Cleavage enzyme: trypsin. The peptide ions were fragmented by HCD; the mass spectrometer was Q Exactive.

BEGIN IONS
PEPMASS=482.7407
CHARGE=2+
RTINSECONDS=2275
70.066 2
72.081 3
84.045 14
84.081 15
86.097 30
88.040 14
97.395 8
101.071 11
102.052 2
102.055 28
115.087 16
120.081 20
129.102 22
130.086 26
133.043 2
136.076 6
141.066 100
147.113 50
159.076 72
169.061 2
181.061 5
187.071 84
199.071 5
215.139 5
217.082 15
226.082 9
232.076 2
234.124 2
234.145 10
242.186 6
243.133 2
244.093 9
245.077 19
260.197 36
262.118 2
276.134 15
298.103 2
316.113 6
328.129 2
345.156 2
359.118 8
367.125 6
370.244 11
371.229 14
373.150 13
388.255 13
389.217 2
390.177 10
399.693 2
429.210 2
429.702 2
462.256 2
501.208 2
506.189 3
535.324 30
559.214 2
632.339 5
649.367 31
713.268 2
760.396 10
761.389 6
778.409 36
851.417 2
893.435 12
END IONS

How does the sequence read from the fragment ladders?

The uncharged mass of the precursor at m/z 482.7407 (2+) is 963.467 Da.

y series, read from the C-terminus, starting from water plus a proton (19.018):
y1 147.113: +128.095 = K
y2 260.197: +113.084 = L/I
y3 388.255: +128.058 = Q
y4 535.324: +147.069 = F
y5 649.367: +114.043 = N
y6 778.409: +129.042 = E
y7 893.435: +115.026 = D
Taking the last y ion from MH+ leaves 71.04 = A

The b-ion series, read from the N-terminus, with a start of 1.007 (one proton):
b? 187.071: +186.064 = perhaps W, or A + D, or E + G (order unknown)
b? 316.113: +129.042 = E

The spectrum is assigned to ADENFQLK, calculated mass 963.466 Da. The mass differences alone cannot distinguish L from I.

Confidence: high
Labelled peaks: 84.045 (imm. E-18); 84.081 (imm. K-17); 86.097 (imm. L/I); 88.040 (imm. D); 101.071 (imm. Q); 102.055 (imm. E); 120.081 (imm. F); 129.102 (y1-18); 130.086 (y1-17); 147.113 (y1); 159.076 (a2); 169.061 (b2-18); 187.071 (b2); 217.082 (DE-28 internal); 226.082 (EN-18 internal); 234.124 (NF-28 internal); 242.186 (y2-18); 244.093 (EN internal); 245.077 (DE internal); 260.197 (y2); 262.118 (NF internal); 276.134 (FQ internal); 298.103 (b3-18); 316.113 (b3); 359.118 (DEN internal); 370.244 (y3-18); 371.229 (y3-17); 388.255 (y3); 389.217 (FQL internal); 390.177 (NFQ internal); 506.189 (DENF internal); 535.324 (y4); 559.214 (b5-18); 632.339 (y5-17); 649.367 (y5); 760.396 (y6-18); 761.389 (y6-17); 778.409 (y6); 893.435 (y7)